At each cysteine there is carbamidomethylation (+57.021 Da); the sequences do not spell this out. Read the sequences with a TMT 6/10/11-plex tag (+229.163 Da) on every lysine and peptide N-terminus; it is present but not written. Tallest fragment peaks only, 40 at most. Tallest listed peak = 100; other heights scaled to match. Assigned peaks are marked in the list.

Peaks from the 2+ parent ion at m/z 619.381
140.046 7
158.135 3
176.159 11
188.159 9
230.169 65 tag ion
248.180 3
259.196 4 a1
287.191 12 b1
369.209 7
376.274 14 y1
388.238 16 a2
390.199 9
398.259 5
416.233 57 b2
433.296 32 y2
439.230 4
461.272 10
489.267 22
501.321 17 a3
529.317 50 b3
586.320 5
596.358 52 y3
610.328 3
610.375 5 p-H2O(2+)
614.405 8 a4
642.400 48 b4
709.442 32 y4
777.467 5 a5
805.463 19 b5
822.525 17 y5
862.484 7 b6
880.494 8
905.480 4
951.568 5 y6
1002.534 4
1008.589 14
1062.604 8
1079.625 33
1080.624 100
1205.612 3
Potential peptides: {"GEIIYGK": "99%"}
Modifications: only the fixed ones
Formula: C52[13C]8H98N10[15N]2O15
Monoisotopic mass: 1236.7484 Da
Cleavages seen: 6 of 6
Protein: Integrin beta (NEMVEDRAFT_v1g80868, A7RGD5)
Organism: Nematostella vectensis
Observed mass: 1236.747 Da

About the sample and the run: Biological source: Nematostella vectensis. Sample conditions: material: decellularized mesoglea (extracellular matrix). The protease used was trypsin. Run on Q Exactive.